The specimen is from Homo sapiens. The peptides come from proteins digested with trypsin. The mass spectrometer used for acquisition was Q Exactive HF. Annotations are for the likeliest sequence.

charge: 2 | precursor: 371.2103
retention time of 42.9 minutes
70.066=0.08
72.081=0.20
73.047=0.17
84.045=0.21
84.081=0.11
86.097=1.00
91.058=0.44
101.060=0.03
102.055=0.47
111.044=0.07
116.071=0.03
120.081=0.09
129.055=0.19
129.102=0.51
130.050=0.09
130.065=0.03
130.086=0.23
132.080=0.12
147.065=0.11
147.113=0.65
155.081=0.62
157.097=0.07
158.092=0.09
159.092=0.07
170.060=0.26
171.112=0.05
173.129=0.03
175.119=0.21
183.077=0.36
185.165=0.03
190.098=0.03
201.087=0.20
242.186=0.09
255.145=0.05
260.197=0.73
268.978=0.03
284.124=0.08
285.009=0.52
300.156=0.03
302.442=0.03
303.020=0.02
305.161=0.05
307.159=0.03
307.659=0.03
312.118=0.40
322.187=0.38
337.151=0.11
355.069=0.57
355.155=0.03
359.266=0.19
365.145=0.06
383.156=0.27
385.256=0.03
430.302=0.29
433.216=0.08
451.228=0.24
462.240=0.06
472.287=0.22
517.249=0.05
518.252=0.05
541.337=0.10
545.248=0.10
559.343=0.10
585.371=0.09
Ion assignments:
147.11,y1 +K
260.20,y2 +L
359.27,y3 +V
430.30,y4 +A
559.34,y5 +E
183.08,b2 +[-17.0265]-QA
312.12,b3 +E
383.16,b4 +A
129.10,y1-H2O
130.09,y1-NH3
242.19,y2-H2O
541.34,y5-H2O
365.15,b4-H2O
84.05,a1
155.08,a2
284.12,a3
171.11,int AV
201.09,int AE
300.16,int EAV
72.08,Imm-V
84.08,Imm-K-NH3
86.10,Imm-L/I
102.06,Imm-E
Peptide candidates: {"[-17.0265]-QAEAVLK": "99%"}
Mods: cyclisation to pyroglutamate on the N-terminus; Theoretical neutral mass: 740.4069 Da; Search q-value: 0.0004; Protein: Apolipoprotein B-100 (APOB, P04114); Observed mass: 740.406 Da